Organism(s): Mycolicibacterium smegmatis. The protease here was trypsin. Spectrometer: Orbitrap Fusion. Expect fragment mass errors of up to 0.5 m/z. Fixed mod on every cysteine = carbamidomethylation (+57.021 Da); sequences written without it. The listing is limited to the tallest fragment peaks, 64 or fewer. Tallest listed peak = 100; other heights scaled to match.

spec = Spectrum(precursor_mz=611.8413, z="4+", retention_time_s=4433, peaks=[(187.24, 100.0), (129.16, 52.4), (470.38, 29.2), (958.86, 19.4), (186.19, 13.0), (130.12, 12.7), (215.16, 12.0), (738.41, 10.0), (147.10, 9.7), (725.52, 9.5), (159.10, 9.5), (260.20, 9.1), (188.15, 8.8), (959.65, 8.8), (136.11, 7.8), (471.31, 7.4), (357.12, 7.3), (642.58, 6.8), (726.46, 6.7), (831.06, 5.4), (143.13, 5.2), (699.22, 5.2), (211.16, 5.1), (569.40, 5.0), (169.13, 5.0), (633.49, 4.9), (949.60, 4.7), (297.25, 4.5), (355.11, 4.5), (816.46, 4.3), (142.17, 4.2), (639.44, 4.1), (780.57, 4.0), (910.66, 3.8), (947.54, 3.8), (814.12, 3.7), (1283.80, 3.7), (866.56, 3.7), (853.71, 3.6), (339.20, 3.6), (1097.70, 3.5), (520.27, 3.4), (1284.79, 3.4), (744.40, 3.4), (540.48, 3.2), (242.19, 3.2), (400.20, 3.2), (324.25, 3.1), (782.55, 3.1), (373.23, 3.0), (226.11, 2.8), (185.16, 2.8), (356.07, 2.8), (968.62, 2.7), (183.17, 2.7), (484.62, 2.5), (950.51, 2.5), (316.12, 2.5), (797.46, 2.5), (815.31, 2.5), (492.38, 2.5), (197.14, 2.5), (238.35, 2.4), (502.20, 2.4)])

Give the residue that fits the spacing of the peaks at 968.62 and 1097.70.
The distance between the peaks is 129.08, which fits the residue mass of glutamate (E), 129.04.

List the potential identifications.
TIEGKPSATYLWEDKGVVPLLK, almost certain, 99%

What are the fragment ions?
129.16 y1-H2O, 136.11 Y immonium, 147.10 y1, 159.10 W immonium, 187.24 a2 or y3^2, 197.14 b2-H2O, 215.16 b2, 242.19 y2-H2O, 260.20 y2, 316.12 a3, 470.38 y4, 471.31 y4+i, 569.40 y5, 642.58 y11^2, 725.52 y7, 780.57 y13^2, 831.06 y14^2, 853.71 y8, 866.56 y15^2, 958.86 y17^2, 968.62 y9, 1097.70 y10, 1283.80 y11, 1284.79 y11+i